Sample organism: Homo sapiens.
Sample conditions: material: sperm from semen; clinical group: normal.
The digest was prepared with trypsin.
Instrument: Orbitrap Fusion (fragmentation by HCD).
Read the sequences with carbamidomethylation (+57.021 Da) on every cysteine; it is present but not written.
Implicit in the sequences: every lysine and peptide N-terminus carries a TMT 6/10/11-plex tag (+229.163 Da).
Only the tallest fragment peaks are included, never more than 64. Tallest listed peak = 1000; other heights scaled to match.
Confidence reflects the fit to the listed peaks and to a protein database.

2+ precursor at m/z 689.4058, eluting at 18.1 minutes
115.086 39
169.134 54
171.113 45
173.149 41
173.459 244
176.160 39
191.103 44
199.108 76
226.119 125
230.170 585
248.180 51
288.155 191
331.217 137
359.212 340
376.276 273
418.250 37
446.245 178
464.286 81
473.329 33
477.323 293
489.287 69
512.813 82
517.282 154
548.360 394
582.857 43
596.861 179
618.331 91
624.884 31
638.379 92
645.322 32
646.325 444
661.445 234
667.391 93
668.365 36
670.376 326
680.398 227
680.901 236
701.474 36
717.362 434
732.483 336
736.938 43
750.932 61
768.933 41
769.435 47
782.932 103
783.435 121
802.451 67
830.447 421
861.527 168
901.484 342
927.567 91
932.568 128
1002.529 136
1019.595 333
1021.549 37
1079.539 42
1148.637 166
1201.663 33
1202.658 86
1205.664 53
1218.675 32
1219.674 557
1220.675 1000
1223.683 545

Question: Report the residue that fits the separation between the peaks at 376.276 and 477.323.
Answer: The spacing of 101.047 matches threonine (T), whose residue mass is 101.048.

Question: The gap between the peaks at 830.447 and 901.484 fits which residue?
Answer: A residue mass of 71.037, that of alanine (A), matches the observed gap of 71.037.

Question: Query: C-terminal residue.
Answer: That is lysine (K).

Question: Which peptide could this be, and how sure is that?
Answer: ESAEALATK
Probability: 0.99
Lower-ranked matches: n/a

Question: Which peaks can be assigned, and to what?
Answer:
  376.276 y1
  477.323 y2
  548.360 y3
  661.445 y4
  732.483 y5
  861.527 y6
  932.568 y7
  1019.595 y8
  359.212 b1
  446.245 b2
  517.282 b3
  646.325 b4
  717.362 b5
  830.447 b6
  901.484 b7
  1002.529 b8
  331.217 a1
  418.250 a2
  489.287 a3
  618.331 a4
  802.451 a6
  680.398 prec-H2O²⁺
  230.170 tag ion
  680.901 prec-H2O²⁺ iso1

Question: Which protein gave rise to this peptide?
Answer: Shootin-1 (SHTN1, A0MZ66), residues 81 to 89.

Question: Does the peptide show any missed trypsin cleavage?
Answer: Zero missed sites.

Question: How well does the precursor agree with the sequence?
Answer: The calculated m/z comes out at 689.4031, for an error of +3.9 ppm.